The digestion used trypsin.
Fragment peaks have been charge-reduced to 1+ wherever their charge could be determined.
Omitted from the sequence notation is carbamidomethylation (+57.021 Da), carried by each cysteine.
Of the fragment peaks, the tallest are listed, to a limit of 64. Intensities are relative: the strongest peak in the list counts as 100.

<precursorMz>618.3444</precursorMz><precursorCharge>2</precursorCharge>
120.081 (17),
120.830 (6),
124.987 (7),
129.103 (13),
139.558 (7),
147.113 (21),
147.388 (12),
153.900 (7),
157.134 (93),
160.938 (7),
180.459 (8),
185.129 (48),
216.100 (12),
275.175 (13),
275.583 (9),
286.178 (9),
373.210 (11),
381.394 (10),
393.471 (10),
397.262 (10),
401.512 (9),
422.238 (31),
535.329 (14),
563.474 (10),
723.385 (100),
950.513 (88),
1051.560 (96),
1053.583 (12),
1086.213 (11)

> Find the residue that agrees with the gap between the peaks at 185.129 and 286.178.
The difference is 101.049, which corresponds to threonine (T), residue mass 101.048.

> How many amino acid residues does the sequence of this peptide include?
Residue count: 12.

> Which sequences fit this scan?
ALTGGIGMLFQK
How sure: 0.99

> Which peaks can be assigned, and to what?
120.081 (immonium F), 129.103 (y1-18), 147.113 (y1), 157.134 (a2), 185.129 (b2), 216.100 (internal TGG), 275.175 (y2), 286.178 (b3), 422.238 (y3), 535.329 (y4), 723.385 (y6), 950.513 (y9), 1051.560 (y10)

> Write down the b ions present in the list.
b2 and b3.